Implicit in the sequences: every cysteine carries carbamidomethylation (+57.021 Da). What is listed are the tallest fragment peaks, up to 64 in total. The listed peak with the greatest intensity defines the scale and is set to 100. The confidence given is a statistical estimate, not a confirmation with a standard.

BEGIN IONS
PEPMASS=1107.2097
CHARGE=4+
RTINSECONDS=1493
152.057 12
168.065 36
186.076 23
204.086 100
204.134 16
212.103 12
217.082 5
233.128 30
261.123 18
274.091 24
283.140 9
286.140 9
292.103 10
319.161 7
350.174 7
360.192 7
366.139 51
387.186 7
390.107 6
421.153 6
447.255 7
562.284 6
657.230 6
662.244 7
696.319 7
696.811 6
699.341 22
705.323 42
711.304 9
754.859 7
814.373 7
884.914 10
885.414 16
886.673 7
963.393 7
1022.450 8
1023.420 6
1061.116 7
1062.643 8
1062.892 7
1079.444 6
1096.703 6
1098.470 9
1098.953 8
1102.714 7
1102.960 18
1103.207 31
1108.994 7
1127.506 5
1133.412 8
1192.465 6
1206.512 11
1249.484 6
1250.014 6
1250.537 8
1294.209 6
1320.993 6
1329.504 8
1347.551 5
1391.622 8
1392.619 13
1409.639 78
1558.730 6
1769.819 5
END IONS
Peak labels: 204.134 is y_2, 319.161 is y_3, 447.255 is y_4, 562.284 is y_5, 699.341 is y_6, 350.174 is y_6(2+), 814.373 is y_7, 885.414 is y_8, 1127.506 is y_10, 1409.639 is y_13, 705.323 is y_13(2+), 754.859 is y_14(2+), 884.914 is y_16(2+), 1022.450 is y_27(3+), 1098.470 is y_29(3+), 286.140 is b_3, 387.186 is b_4, 662.244 is b_6, 1133.412 is b_10, 1192.465 is b_21(2+), 1249.484 is b_22(2+), 1329.504 is b_23(2+), 1391.622 is y_13-18, 1392.619 is y_13-17, 696.319 is y_13-18(2+), 696.811 is y_13-17(2+), 1320.993 is b_23-17(2+), 1102.714 is parent-18(4+), 1102.960 is parent-17(4+), 212.103 is internal PN, 217.082 is internal DT, 233.128 is internal PY-28, 261.123 is internal PY, 283.140 is internal PNA, 360.192 is internal PYV, 390.107 is internal CDN, 421.153 is internal CPY, 1103.207 is parent-17(4+) iso1
Candidate peptides:
- IGDTCDNNQDIDEDGHQNNLDNCPYVPNANQADHDKDGK (90%)
Modifications: only the fixed ones
Formula: C176H265N57O74S2
Monoisotopic mass: 4424.8167 Da
Error: -1.6 ppm
Explained intensity: 56%
Observed mass: 4424.810 Da
Order taken from the database: I1-D3, C5-D6, N7-D10, I11-D12, E13-D21, P24-Y25, P27-A29, N30-Q31, G38-K39

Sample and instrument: Proteins were digested with trypsin. These are HCD spectra.